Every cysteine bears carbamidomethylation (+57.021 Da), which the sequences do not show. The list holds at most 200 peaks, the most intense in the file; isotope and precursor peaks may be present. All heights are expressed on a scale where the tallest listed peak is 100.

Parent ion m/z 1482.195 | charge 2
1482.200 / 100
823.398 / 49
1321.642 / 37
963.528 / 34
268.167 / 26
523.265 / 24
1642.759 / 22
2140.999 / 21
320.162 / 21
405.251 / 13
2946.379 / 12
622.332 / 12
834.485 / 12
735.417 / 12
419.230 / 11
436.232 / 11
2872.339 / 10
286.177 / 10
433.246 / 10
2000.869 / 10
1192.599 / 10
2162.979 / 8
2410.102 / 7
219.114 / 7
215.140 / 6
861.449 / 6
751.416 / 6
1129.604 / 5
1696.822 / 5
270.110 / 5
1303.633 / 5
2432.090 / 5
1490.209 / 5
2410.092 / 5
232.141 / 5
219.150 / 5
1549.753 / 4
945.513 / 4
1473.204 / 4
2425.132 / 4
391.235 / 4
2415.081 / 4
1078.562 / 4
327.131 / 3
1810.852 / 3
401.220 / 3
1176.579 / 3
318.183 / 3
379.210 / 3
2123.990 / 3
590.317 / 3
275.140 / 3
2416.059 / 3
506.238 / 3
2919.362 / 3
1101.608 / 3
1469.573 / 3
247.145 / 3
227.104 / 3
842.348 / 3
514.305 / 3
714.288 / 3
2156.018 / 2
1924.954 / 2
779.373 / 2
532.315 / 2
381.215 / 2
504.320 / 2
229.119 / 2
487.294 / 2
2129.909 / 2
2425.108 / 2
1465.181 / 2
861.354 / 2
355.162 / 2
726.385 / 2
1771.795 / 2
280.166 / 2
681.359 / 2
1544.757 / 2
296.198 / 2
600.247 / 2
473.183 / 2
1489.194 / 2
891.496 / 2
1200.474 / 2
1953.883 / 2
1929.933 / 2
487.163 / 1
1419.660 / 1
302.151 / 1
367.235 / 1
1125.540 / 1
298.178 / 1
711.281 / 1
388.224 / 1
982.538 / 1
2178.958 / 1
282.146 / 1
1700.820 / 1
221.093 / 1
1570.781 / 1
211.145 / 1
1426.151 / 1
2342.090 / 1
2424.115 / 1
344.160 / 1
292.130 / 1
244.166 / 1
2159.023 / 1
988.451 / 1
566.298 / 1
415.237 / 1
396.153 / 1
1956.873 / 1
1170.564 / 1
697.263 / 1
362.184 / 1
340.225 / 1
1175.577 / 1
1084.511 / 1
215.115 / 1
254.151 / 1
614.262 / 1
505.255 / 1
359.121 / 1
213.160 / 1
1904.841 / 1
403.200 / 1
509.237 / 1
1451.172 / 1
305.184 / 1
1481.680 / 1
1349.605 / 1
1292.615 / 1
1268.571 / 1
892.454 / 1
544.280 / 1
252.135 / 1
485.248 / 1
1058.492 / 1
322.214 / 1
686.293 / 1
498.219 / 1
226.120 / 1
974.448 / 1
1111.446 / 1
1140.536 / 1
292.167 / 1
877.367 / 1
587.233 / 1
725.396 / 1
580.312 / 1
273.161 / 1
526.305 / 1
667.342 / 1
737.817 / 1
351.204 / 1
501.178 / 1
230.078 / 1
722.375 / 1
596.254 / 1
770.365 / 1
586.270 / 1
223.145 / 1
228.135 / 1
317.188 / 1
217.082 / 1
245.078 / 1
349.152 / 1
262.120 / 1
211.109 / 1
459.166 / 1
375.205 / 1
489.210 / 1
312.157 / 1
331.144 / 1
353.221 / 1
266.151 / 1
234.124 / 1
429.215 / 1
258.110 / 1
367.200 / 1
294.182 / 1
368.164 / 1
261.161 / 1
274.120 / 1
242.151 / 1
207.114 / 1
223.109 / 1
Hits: {"ITAFVPGDGCLNFIDENDEVLVSGFGR with a sodium ion in place of a proton (+21.982 Da) (unlocalised)": "fairly high, 90%"}
Observed mass: 2962.375 Da
Matched peaks:
232.141	y2
379.210	y3
436.232	y4
523.265	y5
622.332	y6
735.417	y7
834.485	y8
963.528	y9
1078.562	y10
1192.599	y11
1321.642	y12
1549.753	y14
1696.822	y15
1810.852	y16
2140.999	y19
2432.090	y22
215.140	b2
286.177	b3
433.246	b4
532.315	b5
823.398	b8
1642.759	b15
1771.795	b16
2000.869	b18
2129.909	b19
215.115	y2-NH3
362.184	y3-NH3
505.255	y5-H2O
506.238	y5-NH3
945.513	y9-H2O
1175.577	y11-NH3
1303.633	y12-H2O
2123.990	y19-NH3
268.167	b3-H2O
415.237	b4-H2O
514.305	b5-H2O
2424.115	b22-NH3
405.251	a4
504.320	a5
1473.204	p-H2O++
1482.200	p++
213.160	internal VL
217.082	internal DE-CO
219.114	internal AF
219.150	internal FV-CO
228.135	internal LN
229.119	internal ID
230.078	internal ND
234.124	internal NF-CO
245.078	internal DE
247.145	internal FV
254.151	internal VPG
261.161	internal FI
262.120	internal NF
274.120	internal CL
292.130	internal SGF
302.151	internal TAF-H2O
318.183	internal AFV
320.162	internal TAF
331.144	internal GCL
349.152	internal SGFG
359.121	internal DEN
375.205	internal LNF
401.220	internal FVPG
419.230	internal TAFV
2425.108	b22-NH3 isotope

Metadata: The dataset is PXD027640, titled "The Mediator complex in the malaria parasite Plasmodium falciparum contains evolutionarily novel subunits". In terms of species, the sample is from Plasmodium falciparum 3D7. The sample: strain: 3D7; genotype: PfMed31 HA-tagged; treatment: bait: PfMed31-HA. Protein digestion was performed with trypsin. Run on Q Exactive.